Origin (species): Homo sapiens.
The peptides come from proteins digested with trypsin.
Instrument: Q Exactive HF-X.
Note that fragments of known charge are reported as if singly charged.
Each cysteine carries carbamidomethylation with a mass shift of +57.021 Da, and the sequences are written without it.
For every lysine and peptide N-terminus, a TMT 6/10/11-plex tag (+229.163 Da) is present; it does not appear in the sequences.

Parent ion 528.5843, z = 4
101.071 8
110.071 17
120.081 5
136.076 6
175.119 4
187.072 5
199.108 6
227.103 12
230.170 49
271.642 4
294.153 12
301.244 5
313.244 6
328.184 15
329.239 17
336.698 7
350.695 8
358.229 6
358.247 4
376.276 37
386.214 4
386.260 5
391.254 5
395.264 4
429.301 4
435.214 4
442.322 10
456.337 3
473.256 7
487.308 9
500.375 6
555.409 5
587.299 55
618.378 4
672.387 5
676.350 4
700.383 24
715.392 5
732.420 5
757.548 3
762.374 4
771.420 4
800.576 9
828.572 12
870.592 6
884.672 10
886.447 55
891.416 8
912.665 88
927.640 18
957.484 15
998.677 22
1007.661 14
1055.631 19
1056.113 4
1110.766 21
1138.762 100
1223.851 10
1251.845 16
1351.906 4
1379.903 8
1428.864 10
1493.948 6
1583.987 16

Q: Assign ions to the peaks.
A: {"y1 +K": 376.276, "y3 +NQ": 618.378, "y4 +N": 732.420, "b1 +V": 329.239, "b2 +L": 442.322, "b3 +I": 555.409, "b4 +K": 912.665, "b6 +PE": 1138.762, "b7 +I": 1251.845, "b8 +Q": 1379.903, "b9 +N": 1493.948, "y2-NH3": 487.308, "y4-NH3": 715.392, "a1": 301.244, "a4": 884.672, "a6": 1110.766, "a7": 1223.851, "a8": 1351.906, "imm(Q)": 101.071, "tag ion": 230.170}

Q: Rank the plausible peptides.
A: {"VLIKPEIQNNQK": "confident, 99%"}

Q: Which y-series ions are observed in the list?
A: y1, y3 and y4.

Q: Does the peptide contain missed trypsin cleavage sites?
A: None present.

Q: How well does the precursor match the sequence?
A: -0.1 ppm, based on a calculated m/z of 528.5843.